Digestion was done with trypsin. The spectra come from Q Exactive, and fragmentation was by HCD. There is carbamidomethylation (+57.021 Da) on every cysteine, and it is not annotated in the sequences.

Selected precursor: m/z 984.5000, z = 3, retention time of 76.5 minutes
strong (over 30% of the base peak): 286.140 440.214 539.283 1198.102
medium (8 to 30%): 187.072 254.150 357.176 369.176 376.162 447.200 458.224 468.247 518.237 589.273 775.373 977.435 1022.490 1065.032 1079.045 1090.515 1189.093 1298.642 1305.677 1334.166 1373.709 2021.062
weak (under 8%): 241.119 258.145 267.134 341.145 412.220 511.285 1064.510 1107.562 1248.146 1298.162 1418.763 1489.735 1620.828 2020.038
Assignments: {"376.162": "y3", "447.200": "y4", "518.237": "y5", "589.273": "y6", "775.373": "y8", "977.435": "y10", "1090.515": "y11", "1373.709": "y14", "1064.510": "y22++", "1198.102": "y25++", "1298.162": "y27++", "187.072": "b2", "286.140": "b3", "357.176": "b4", "458.224": "b5", "1189.093": "y25-H2O++", "440.214": "b5-H2O", "539.283": "b6-H2O", "258.145": "a3", "254.150": "VPG internal", "412.220": "PGLGS internal"}
Hits:
* DAVATVPGLGSGLSTHDGLLLSDSVAAAHGY 90%
Theoretical neutral mass: 2950.4672 Da | Share of listed intensity explained: 71% | Backbone bonds with an ion: 14 of 30 | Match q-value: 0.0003 | Measured neutral mass: 2950.478 Da | Order taken from the database: D1-A2, P7-L9, G10-D17, G18-L20, S22-D23, S24-V25, H29-Y31